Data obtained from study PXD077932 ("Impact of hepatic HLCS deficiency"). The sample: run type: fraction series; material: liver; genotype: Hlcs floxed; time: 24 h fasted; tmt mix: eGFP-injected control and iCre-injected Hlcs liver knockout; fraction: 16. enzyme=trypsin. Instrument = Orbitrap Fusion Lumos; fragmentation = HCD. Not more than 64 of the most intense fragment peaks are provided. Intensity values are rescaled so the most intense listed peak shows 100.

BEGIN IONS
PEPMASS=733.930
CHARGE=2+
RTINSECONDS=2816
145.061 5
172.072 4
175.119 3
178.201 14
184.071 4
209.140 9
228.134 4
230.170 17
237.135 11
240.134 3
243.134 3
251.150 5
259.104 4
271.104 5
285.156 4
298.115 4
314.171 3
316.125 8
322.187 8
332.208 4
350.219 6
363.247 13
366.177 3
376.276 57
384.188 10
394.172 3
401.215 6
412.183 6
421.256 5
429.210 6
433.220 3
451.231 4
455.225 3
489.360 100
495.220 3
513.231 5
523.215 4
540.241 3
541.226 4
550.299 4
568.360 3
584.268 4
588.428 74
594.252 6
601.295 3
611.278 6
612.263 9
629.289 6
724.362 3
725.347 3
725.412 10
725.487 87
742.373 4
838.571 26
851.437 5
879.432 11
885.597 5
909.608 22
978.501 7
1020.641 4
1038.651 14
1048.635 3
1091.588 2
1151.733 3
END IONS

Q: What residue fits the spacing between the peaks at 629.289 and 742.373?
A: Peak-to-peak difference 113.084; matches leucine or isoleucine (L/I), residue mass 113.084.

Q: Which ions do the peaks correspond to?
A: 376.28 is y1 +K(+229.16), 489.36 is y2 +I, 588.43 is y3 +V, 725.49 is y4 +H, 838.57 is y5 +I, 909.61 is y6 +A, 1038.65 is y7 +E, 1151.73 is y8 +L, 145.06 is b2 +GS, 316.13 is b4 +GN, 429.21 is b5 +L, 629.29 is b7 +EA, 742.37 is b8 +I, 879.43 is b9 +H, 978.50 is b10 +V, 1091.59 is b11 +I, 1020.64 is y7-H2O, 184.07 is b3-H2O, 298.12 is b4-H2O, 412.18 is b5-NH3, 540.24 is b6-H2O, 541.23 is b6-NH3, 611.28 is b7-H2O, 612.26 is b7-NH3, 724.36 is b8-H2O, 725.35 is b8-NH3, 401.22 is a5, 601.30 is a7, 851.44 is a9, 725.41 is parent-NH3 2+, 172.07 is int(GN), 209.14 is int(HV-CO), 228.13 is int(NL), 237.14 is int(HV), 243.13 is int(LE), 251.15 is int(IH), 259.10 is int(SGN), 285.16 is int(GNL), 314.17 is int(LEA), 322.19 is int(AIH), 350.22 is int(IHV), 421.26 is int(AIHV), 451.23 is int(EAIH), 230.17 is intact tag

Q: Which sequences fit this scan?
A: GSGNLEAIHVIK(+229.16)
Confidence in the match: confident

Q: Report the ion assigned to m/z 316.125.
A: What appears at m/z 316.125 is b4, namely the first 4 residues (GSGN), charge 1+.

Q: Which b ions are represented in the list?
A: b2, b4, b5, b7, b8, b9, b10 and b11.

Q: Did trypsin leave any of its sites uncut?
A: No, none.

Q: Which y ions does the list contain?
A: y1, y2, y3, y4, y5, y6, y7 and y8.